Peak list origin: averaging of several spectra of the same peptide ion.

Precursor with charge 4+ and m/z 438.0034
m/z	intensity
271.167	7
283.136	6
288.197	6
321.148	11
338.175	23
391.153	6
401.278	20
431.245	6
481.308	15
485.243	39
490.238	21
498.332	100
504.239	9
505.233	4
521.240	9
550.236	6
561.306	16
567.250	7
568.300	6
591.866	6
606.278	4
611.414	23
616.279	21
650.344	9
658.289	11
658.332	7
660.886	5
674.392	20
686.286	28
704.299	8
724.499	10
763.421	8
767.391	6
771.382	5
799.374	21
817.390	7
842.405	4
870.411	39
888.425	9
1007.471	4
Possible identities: {"ETAQHHLAHLLPLLR": 0.99}
Molecular formula: C79H129N25O20
Calculated mass: 1747.9846 Da
Order not shown by the fragments: E1-H5, L14-R15
Fragment annotation: 288.197 (y(2)) | 401.278 (y(3)) | 498.332 (y(4)) | 611.414 (y(5)) | 724.499 (y(6)) | 591.866 (y(10) 2+) | 567.250 (b(5)) | 704.299 (b(6)) | 817.390 (b(7)) | 888.425 (b(8)) | 271.167 (y(2)-NH3) | 481.308 (y(4)-NH3) | 686.286 (b(6)-H2O) | 799.374 (b(7)-H2O) | 870.411 (b(8)-H2O) | 1007.471 (b(9)-H2O) | 504.239 (b(9)-H2O 2+)

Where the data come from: The specimen is from Zea mays. The data were collected using CID fragmentation.